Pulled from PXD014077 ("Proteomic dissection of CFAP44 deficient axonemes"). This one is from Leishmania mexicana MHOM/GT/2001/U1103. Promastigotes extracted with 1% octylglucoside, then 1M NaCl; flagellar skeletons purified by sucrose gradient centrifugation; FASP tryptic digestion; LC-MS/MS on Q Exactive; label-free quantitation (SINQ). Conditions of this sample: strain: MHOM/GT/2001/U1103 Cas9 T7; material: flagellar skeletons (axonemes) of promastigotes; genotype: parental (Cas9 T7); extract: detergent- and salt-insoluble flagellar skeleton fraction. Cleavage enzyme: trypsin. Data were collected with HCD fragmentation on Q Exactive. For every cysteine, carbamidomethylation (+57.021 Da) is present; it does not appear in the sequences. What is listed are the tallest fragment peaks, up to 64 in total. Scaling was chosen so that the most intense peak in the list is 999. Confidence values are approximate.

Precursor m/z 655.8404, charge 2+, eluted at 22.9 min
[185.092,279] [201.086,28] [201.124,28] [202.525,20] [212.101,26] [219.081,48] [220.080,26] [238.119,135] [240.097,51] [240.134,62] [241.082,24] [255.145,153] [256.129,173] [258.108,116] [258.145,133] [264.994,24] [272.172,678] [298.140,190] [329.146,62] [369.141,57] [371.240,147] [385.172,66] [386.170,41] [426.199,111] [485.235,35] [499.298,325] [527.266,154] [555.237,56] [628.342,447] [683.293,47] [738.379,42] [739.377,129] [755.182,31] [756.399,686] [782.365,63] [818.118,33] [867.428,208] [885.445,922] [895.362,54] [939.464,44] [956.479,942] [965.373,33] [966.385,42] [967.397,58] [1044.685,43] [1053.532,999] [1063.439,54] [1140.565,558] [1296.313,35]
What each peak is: 272.17 y2 | 371.24 y3 | 499.30 y4 | 628.34 y5 | 756.40 y6 | 885.45 y7 | 956.48 y8 | 1053.53 y9 | 527.27 y9(2+) | 1140.57 y10 | 258.15 b3 | 255.15 y2-NH3 | 739.38 y6-NH3 | 867.43 y7-H2O | 240.13 b3-H2O | 185.09 internal SP | 201.09 internal AE | 238.12 internal SPA-H2O | 240.10 internal EQ-H2O | 256.13 internal SPA | 258.11 internal EQ | 298.14 internal PAE | 329.15 internal AEQ | 385.17 internal SPAE | 386.17 internal QEQ | 426.20 internal PAEQ | 485.24 internal QEQV | 555.24 internal PAEQE
ID: AVSPAEQEQVPR
Certainty: 99%
PTMs: none
Molecular formula: C55H91N17O20
Matched intensity: 90%
Bond coverage: 9 of 11
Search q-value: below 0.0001
Species: Leishmania mexicana
Order taken from the database: A1-V2, P11-R12